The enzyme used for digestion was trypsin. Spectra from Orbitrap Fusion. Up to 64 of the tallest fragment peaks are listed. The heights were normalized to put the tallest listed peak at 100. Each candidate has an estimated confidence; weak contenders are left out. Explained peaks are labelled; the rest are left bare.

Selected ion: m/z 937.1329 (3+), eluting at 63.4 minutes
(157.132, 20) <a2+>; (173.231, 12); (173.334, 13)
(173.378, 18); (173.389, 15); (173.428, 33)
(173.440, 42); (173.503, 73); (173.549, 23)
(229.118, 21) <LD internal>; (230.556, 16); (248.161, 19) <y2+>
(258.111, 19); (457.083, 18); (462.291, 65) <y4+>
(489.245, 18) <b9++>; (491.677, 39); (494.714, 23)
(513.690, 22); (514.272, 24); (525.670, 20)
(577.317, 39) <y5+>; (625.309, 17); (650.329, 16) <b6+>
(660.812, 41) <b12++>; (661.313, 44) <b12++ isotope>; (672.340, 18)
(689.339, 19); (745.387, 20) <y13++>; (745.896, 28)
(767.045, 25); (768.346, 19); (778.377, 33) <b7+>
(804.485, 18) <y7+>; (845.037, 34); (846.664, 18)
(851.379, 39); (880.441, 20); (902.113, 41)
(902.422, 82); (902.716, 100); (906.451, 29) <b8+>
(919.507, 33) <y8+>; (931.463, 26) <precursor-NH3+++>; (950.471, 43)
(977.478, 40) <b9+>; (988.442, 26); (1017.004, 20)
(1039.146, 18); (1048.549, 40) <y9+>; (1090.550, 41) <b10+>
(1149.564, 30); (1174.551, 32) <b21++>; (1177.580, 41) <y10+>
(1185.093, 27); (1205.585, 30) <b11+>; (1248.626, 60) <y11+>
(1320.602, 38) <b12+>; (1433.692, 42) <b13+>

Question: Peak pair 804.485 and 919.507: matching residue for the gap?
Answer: Peak-to-peak difference 115.022; matches aspartate (D), residue mass 115.027.

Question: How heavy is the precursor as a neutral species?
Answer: It comes to 2808.377 Da, via (m/z − 1.00728) × 3.

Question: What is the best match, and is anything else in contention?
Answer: ALQEAHQQALDDLQAEEDKVN[Deamidated]TLTK (confident)

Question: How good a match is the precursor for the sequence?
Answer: Theoretical m/z 937.1332; mass error -0.3 ppm.

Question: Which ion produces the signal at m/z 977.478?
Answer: m/z 977.478 represents b9+, namely the first 9 residues (ALQEAHQQA), charge 1+.

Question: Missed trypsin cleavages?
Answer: Yes: after K19 (1 in all).

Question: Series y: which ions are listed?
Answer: y2, y4, y5, y7, y8, y9, y10, y11 and y13.